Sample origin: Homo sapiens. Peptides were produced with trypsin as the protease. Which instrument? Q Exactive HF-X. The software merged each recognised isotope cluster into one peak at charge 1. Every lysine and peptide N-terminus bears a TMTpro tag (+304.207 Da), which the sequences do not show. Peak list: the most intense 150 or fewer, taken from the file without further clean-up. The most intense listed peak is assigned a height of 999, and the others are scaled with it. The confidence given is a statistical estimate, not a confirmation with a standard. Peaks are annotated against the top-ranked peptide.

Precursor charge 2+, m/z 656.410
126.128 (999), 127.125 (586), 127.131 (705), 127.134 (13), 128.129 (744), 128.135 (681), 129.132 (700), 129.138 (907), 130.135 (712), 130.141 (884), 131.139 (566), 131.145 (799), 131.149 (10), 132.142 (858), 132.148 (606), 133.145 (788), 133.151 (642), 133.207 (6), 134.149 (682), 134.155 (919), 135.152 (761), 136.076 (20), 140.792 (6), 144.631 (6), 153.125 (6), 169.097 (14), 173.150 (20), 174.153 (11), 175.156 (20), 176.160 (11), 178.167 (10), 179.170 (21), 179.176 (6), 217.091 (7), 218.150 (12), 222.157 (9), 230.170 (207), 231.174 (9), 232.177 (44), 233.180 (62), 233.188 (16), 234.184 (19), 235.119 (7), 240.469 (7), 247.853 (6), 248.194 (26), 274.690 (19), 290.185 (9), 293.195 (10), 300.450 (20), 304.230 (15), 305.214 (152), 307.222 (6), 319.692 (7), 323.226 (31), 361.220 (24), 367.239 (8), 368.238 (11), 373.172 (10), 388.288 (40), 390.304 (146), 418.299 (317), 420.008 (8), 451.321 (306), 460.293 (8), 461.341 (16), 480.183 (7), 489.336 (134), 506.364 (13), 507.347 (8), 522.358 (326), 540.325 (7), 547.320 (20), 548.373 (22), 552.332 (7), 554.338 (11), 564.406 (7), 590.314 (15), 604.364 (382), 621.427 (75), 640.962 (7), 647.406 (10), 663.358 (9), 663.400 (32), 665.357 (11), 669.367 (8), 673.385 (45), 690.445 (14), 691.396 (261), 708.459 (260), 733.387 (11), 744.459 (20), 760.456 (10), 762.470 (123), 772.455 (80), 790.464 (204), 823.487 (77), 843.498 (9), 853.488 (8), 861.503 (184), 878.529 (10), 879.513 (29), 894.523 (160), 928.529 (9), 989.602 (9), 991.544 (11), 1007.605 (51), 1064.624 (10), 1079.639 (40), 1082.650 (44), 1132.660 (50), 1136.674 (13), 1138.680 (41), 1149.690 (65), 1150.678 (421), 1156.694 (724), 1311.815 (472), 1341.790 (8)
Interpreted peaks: 126.128 [reporter ion], 127.125 [reporter ion], 127.131 [reporter ion], 127.134 [reporter ion], 128.129 [reporter ion], 128.135 [reporter ion], 129.132 [reporter ion], 129.138 [reporter ion], 130.135 [reporter ion], 130.141 [reporter ion], 131.139 [reporter ion], 131.145 [reporter ion], 131.149 [reporter ion], 132.142 [reporter ion], 132.148 [reporter ion], 133.145 [reporter ion], 133.151 [reporter ion], 134.149 [reporter ion], 134.155 [reporter ion], 135.152 [reporter ion], 305.214 [cleaved tag], 373.172 [int(ADSV)], 390.304 [a1], 418.299 [b1], 451.321 [y1], 461.341 [a2], 489.336 [b2], 522.358 [y2], 604.364 [b3], 621.427 [y3], 647.406 [precursor-H2O²⁺], 663.400 [a4], 673.385 [b4-H2O], 690.445 [y4-H2O], 691.396 [b4], 708.459 [y4], 762.470 [a5], 772.455 [b5-H2O], 790.464 [b5], 823.487 [y5], 843.498 [b6-H2O], 861.503 [b6], 894.523 [y6], 1311.815 [precursor]
Potential peptides:
1. LADSVAK (prob. 0.50)
2. IADSVAK (prob. 0.50)
Leucine and isoleucine cannot be told apart here.
Observed mass: 1310.805 Da